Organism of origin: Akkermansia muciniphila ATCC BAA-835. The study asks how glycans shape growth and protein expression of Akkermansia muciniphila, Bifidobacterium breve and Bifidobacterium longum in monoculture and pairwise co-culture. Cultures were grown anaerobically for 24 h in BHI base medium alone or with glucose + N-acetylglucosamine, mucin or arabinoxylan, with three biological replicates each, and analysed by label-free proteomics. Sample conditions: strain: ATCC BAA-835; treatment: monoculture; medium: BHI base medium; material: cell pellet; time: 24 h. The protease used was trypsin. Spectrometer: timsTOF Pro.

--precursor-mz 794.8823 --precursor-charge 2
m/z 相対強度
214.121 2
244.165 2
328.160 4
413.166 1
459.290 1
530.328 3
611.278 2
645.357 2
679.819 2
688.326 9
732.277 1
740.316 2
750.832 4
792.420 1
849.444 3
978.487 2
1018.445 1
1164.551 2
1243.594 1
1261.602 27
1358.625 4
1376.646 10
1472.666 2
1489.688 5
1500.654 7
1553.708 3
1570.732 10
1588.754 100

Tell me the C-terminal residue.
Lysine, i.e. K.

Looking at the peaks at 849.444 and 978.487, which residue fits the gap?
gap=129.043; residue=glutamate (E); residue mass=129.043

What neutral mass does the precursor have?
The neutral mass is 1587.750 Da, from (m/z − 1.00728) × 2.

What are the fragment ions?
- 214.121: b2
- 244.165: y2
- 328.160: b3
- 413.166: internal PGEE
- 459.290: y4
- 530.328: y5
- 611.278: b6
- 645.357: y6
- 679.819: y13-NH3++
- 688.326: y13++
- 740.316: b7
- 792.420: y7
- 849.444: y8
- 978.487: y9
- 1164.551: y11
- 1243.594: y12-H2O
- 1261.602: y12
- 1358.625: y13-NH3
- 1472.666: y14-NH3
- 1489.688: y14
- 1588.754: precursor

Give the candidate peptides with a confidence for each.
VNNPGEEGFDASKPK
Assignment confidence: high, 99%

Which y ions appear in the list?
y2, y4, y5, y6, y7, y8, y9, y11, y12, y13 and y14.